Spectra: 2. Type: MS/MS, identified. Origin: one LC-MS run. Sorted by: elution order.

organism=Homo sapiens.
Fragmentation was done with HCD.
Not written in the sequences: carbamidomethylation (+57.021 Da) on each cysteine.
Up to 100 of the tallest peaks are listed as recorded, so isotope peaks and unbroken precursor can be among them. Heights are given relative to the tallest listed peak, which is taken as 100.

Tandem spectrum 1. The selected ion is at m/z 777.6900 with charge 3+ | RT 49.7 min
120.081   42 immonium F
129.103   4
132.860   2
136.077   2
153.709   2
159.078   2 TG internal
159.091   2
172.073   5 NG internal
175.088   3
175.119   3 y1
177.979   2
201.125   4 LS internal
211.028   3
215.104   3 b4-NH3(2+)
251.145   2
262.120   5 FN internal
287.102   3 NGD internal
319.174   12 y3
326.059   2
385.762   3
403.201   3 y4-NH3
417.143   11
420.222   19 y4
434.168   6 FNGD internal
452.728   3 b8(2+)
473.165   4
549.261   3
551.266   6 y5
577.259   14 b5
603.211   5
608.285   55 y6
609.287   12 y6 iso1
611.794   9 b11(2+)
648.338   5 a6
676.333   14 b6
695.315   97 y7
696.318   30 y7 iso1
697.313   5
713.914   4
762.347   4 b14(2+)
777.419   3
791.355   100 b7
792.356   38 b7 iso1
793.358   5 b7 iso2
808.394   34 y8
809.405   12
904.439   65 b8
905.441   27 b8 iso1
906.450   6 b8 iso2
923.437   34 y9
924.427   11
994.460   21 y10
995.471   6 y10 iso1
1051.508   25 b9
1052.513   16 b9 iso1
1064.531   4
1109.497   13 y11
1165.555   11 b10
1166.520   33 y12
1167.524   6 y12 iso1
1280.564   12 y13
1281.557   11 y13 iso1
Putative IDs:
1. RTMGMVDIFNGDADLSGMTGSR - very high
Formula: C94H155N29O34S3 | Precursor mass error: +1.2 ppm | Bond coverage: 16 of 21 | Order not fixed by the main ion series: R1-M5, G20-S21

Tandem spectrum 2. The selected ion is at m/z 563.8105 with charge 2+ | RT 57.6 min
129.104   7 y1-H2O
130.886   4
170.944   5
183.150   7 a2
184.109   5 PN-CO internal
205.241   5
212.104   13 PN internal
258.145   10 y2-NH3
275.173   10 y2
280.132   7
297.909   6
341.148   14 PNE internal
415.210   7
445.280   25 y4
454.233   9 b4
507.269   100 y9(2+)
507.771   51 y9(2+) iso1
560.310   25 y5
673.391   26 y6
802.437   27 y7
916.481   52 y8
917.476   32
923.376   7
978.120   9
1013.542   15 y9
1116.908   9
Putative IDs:
1. LPNEIDGLQK - very high
Formula: C49H83N13O17 | Precursor mass error: +3.1 ppm | Bond coverage: 7 of 9 | Order not fixed by the main ion series: G7-L8, Q9-K10